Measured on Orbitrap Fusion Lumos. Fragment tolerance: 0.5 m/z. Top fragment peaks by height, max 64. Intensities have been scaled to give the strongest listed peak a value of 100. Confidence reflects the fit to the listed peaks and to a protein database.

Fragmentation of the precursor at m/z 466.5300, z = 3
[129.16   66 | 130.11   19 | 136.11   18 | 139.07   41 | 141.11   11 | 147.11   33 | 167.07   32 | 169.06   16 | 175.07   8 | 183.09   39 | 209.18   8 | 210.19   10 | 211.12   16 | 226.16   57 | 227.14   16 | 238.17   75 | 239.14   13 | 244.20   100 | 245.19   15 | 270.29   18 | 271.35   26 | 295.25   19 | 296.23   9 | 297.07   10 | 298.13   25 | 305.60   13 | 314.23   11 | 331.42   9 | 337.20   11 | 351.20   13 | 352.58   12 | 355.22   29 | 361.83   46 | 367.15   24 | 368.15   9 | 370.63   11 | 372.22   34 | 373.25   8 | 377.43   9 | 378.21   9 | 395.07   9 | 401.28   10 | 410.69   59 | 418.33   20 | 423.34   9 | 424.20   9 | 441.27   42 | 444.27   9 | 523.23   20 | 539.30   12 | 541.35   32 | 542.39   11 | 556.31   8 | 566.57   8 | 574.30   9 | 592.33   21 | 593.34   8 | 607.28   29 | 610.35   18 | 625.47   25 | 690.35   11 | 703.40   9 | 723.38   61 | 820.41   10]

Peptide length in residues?
The peptide has 12 residues.

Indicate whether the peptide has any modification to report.
Yes - phosphorylation on S1 and phosphorylation on S7.

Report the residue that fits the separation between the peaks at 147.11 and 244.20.
With a residue mass of 97.05, proline (P) matches the gap of 97.09.

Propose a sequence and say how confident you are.
1. S(+79.97)PAEPKS(+79.97)PAEPK	high

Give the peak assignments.
129.16 is y1-H2O, 147.11 is y1, 167.07 is b2-H3PO4, 226.16 is y2-H2O, 238.17 is b3-H3PO4, 244.20 is y2, 271.35 is y5 2+, 367.15 is b4-H3PO4, 444.27 is y4, 541.35 is y5, 542.39 is y5 isotope, 592.33 is b6-H3PO4, 593.34 is b6-H3PO4 isotope, 610.35 is y6-H3PO4, 690.35 is b6

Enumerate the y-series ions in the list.
y1, y2, y4 and y5.

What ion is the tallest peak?
That peak, m/z 244.20, is y2: the last 2 residues (PK), charge 1+.